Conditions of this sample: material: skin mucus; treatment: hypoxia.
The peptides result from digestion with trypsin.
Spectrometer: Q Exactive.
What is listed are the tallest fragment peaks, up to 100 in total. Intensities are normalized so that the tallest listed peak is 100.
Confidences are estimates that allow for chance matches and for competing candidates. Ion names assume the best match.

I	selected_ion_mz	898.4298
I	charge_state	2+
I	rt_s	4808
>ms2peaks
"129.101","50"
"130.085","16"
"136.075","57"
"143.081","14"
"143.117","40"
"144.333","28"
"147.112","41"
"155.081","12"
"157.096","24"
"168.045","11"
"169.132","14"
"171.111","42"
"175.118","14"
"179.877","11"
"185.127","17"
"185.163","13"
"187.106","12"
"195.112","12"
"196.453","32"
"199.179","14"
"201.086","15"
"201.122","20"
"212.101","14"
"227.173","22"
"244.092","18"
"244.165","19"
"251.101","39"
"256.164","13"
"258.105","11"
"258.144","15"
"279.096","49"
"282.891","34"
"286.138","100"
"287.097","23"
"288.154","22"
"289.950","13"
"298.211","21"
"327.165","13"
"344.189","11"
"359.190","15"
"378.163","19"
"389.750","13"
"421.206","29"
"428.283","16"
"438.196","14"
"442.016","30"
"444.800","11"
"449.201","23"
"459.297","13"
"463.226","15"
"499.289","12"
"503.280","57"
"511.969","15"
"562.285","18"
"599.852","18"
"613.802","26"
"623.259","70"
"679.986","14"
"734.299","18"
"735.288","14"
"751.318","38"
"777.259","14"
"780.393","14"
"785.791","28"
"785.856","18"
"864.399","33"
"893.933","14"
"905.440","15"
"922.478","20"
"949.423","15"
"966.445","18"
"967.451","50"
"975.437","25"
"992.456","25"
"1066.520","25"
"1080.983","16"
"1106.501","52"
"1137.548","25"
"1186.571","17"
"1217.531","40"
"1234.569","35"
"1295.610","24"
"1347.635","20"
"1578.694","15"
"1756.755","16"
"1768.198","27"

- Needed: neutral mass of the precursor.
  Take the m/z, subtract 1.00728, multiply what remains by 2, and you get 1794.845 Da.

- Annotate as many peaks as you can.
  y1 = 147.112, y4 = 463.226, y5 = 623.259, y6 = 751.318, y7 = 864.399, y8 = 992.456, y9 = 1106.501, y10 = 1234.569, y11 = 1347.635, b2 = 171.111, b3 = 286.138, b4 = 449.201, b5 = 562.285, y1-H2O = 129.101, y1-NH3 = 130.085, y8-NH3 = 975.437, y10-NH3 = 1217.531, a2 = 143.117, a3 = 258.144, a4 = 421.206, internal VDY = 378.163, immonium Y = 136.075

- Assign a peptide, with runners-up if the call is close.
  AVDYLQNQLQC(cam)C(cam)GVK
How sure: 99%

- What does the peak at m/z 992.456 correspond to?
  Peak at m/z 992.456, assigned y8: the last 8 residues (QLQCCGVK), charge 1+.

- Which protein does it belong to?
  Tetraspanin 36 (tspan36, A0A671UCD0), residues 237 to 251.

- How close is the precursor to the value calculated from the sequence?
  With a calculated m/z of 898.4269, the error comes to +3.2 ppm.